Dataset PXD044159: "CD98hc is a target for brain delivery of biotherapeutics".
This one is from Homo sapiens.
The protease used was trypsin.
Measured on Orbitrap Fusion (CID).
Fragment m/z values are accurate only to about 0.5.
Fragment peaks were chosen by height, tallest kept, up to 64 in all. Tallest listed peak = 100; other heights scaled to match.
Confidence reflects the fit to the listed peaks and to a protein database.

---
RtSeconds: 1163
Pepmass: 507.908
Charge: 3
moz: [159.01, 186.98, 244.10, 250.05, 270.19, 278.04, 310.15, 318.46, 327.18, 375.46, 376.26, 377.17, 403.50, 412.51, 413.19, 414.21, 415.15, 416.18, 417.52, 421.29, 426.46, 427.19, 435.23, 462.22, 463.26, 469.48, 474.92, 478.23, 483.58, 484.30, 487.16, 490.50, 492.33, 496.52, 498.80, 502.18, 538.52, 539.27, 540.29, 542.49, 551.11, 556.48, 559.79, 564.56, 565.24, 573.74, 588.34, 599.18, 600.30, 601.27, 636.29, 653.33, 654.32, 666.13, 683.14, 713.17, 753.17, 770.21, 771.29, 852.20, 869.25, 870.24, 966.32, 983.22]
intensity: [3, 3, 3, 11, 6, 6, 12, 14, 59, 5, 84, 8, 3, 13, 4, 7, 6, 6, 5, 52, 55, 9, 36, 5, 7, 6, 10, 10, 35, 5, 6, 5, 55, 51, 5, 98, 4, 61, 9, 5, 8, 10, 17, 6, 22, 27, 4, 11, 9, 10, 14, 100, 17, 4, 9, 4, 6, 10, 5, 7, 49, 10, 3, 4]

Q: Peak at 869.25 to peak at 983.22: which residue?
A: For a gap of 113.97, the match is asparagine (N), with residue mass 114.04.

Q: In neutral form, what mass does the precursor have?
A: 1520.702 Da, where the mass equals 3 times (m/z − 1.00728).

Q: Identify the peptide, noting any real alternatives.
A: WC(+57.02)HDNGVNYK(+229.16)
Probability correct: 99%

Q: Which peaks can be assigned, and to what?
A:
  653.33 y3
  502.18 precursor-H2O+++
  376.26 y1
  539.27 y2
  327.18 y3++
  492.33 b8++
  869.25 b7
  435.23 b7++
  573.74 b9++
  654.32 y3 13C
  636.29 y3-NH3
  599.18 b4
  870.24 b7 13C
  770.21 b6
  540.29 y2 13C
  377.17 y1 13C
  270.19 y2++
  753.17 b6-NH3
  462.22 y6++
  771.29 b6 13C
  713.17 b5
  588.34 y8++
  983.22 b8
  966.32 b8-NH3

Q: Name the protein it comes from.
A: Fibronectin (FN1, P02751), residues 2341 to 2350.

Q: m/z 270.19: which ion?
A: The peak at m/z 270.19 is y2++: the last 2 residues (YK), charge 2+.